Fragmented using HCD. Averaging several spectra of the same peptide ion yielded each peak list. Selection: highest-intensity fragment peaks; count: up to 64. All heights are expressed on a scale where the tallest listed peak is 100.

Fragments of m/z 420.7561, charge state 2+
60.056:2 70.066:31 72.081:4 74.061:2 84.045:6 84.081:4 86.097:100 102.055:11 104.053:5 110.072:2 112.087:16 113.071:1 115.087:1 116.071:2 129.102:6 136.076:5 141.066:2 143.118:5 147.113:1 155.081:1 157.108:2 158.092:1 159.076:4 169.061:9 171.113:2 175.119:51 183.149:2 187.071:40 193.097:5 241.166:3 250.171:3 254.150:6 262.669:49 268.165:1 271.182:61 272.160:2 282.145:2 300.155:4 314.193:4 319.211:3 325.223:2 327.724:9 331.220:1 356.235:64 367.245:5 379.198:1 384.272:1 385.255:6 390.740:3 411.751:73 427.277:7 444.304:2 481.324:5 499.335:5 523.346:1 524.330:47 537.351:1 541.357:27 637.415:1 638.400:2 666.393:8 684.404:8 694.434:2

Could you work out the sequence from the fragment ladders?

The neutral mass is 839.498 Da for the 2+ precursor at m/z 420.7561.

y ladder, starting at 19.018 for water plus a proton, read from the C-terminus:
y1 175.119: +156.101 = R
y2 331.220: +156.101 = R
y3 444.304: +113.084 = L/I
y4 541.357: +97.053 = P
Delta (MH+ - last y): 299.15 = a gap that may be L/I + W (this step gives no order)

b series, N-terminal end first, starting from the mass of a proton (1.007):
b? 187.071: +186.064 = a gap that may be W, or A + D, or E + G (this step gives no order)
b? 300.155: +113.084 = L/I
b? 666.393: +366.238 = a gap of unknown composition
From the last b ion to the whole peptide (MH+, less water): 156.10 = R

Result: <186.064>LPLRR, incomplete where a mass is shown. L is written for L/I.

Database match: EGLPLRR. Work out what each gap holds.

- EG: calculated 186.064, observed 186.064
The whole peptide comes to 839.498 Da, against 839.498 measured.

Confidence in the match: 0.99
Fragment ions:
175.119 → y1
331.220 → y2
444.304 → y3
541.357 → y4
271.182 → y4++
327.724 → y5++
356.235 → y6++
187.071 → b2
300.155 → b3
666.393 → b6
157.108 → y1-H2O
158.092 → y1-NH3
314.193 → y2-NH3
427.277 → y3-NH3
523.346 → y4-H2O
524.330 → y4-NH3
262.669 → y4-NH3++
637.415 → y5-NH3
319.211 → y5-NH3++
694.434 → y6-NH3
169.061 → b2-H2O
282.145 → b3-H2O
379.198 → b4-H2O
102.055 → a1
159.076 → a2
272.160 → a3
638.400 → a6
411.751 → parent-H2O++
143.118 → internal GL-CO
171.113 → internal GL
268.165 → internal GLP
367.245 → internal PLR
70.066 → P immonium
84.045 → E-H2O immonium
86.097 → L/I immonium
112.087 → R-NH3 immonium